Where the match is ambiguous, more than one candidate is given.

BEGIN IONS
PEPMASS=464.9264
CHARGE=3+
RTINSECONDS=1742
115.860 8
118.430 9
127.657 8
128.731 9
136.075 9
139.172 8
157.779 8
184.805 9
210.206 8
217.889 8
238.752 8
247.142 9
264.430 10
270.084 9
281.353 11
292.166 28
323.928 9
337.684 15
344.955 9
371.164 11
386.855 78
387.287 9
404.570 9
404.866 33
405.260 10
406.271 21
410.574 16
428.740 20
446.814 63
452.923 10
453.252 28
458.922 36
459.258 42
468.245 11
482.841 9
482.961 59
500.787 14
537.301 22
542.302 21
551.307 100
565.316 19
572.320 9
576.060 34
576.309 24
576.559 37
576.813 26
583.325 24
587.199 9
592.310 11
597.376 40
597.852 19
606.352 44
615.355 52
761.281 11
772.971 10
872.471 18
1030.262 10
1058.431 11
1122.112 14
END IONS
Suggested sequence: YKTKPTHGIGKY (99%)
Modifications: none
Chemical formula: C65H101N17O17
Precursor error: +0.9 ppm
Matched intensity: 35%
Bonds covered: 8 of 11
Protein: Large ribosomal subunit protein mL48 (MRPL48, Q96GC5)
Location: 48-59
Species: Homo sapiens
Measured neutral mass: 1391.757 Da
Order not shown by the fragments: P5-T6, G8-G10
Annotation:
y5: 537.301
y6^2: 337.684
y8: 872.471
y9^2: 500.787
y10^2: 551.307
y11^2: 615.355
y11^3: 410.574
b2: 292.166
b7^2: 428.740
b10^2: 542.302
b11^2: 606.352
precursor-H2O^3: 458.922
precursor-NH3^3: 459.258
Imm-Y: 136.075

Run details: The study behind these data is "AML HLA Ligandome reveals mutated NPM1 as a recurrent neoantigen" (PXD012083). Sample: Homo sapiens. Experimental condition: material: peripheral blood mononuclear cells; clinical group: acute myeloid leukemia; extract: HLA-bound peptides (immunoprecipitation). Digestion: none; peptides measured without protease treatment. Peptides were fragmented with CID.